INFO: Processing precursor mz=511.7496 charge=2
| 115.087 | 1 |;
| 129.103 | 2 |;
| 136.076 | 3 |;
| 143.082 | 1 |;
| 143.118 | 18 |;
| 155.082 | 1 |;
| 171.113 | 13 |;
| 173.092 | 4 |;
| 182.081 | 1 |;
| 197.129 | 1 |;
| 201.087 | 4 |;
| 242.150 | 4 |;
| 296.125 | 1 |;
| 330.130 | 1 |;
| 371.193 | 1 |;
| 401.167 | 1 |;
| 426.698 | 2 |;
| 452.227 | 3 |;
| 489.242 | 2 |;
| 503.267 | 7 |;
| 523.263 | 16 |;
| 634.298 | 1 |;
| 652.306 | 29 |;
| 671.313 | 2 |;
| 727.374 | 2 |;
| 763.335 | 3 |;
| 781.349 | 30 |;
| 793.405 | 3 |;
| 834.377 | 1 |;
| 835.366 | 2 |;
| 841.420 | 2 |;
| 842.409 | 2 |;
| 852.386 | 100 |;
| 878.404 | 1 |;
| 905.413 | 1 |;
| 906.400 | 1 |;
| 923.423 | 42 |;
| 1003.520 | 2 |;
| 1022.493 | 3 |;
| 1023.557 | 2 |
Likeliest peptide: VAAEEARNY - 99%
Chemical formula: C43H67N13O16; Matched intensity: 92%; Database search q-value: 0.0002; Source protein: 5'-3' exoribonuclease 1 (XRN1, Q8IZH2); Organism: Homo sapiens; Neutral mass: 1021.485 Da; Stretches of unproven order: none
Labelled peaks:
y1: 182.081
y2: 296.125
y3: 452.227
y4: 523.263
y5: 652.306
y6: 781.349
y7: 852.386
y7^2: 426.698
y8: 923.423
b2: 171.113
b3: 242.150
b4: 371.193
b7: 727.374
b8: 841.420
y5-H2O: 634.298
y6-H2O: 763.335
y7-H2O: 834.377
y7-NH3: 835.366
y8-H2O: 905.413
y8-NH3: 906.400
a2: 143.118
p: 1022.493
int(AA-CO): 115.087
int(AA): 143.082
int(AE-CO): 173.092
int(AE): 201.087
int(AEE): 330.130
int(AAEE): 401.167
imm. Y: 136.076

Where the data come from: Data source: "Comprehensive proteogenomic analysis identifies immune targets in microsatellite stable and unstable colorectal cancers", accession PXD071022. The sample derives from Homo sapiens. Conditions of this sample: material: primary tumor tissue (colon); clinical group: colorectal signet ring cell carcinoma; extract: HLA class I peptides (W6/32 immunoprecipitation). Protease: none. The instrument was Orbitrap Ascend.